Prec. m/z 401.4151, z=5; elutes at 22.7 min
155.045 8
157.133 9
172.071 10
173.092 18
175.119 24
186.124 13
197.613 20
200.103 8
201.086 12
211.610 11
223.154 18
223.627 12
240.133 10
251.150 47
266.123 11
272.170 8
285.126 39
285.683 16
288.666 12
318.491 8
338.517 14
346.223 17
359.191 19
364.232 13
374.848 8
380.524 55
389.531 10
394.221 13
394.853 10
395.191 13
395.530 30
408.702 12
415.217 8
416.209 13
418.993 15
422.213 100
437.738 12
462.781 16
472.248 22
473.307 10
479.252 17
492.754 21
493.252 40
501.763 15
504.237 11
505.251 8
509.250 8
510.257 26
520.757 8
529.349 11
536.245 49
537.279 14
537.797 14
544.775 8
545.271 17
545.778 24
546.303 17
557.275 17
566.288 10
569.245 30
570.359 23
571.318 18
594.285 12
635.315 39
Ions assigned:
223.154 → a_2
240.133 → b_4²⁺
251.150 → b_2
285.683 → y_5²⁺
346.223 → b_3-H2O
364.232 → b_3
462.781 → y_8²⁺
473.307 → y_4
566.288 → a_5
570.359 → y_5
594.285 → b_5
Top candidate: HLLDDDGQGKPEKPPTKK
Match probability: 90%
PTMs: none
Elemental formula: C87H143N25O29
Monoisotopic mass: 2002.0484 Da
Precursor error: -4.6 ppm
Share of listed intensity explained: 16%
Cleavages seen: 7 of 17
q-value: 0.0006
Order taken from the database: H1-L2, D6-K10, P11-K13, P15-K18

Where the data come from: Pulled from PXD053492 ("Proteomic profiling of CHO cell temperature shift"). The sample comes from Cricetulus griseus. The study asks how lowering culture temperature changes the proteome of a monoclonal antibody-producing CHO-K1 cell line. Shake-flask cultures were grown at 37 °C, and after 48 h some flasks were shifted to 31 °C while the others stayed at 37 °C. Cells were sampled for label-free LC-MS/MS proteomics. The sample: strain: CHO-K1 (monoclonal antibody producing); material: cells; medium: SFM-II; treatment: temperature shift to 31 °C. Proteins were cut into peptides with trypsin. The peptide ions were fragmented by HCD; the mass spectrometer was Orbitrap Eclipse.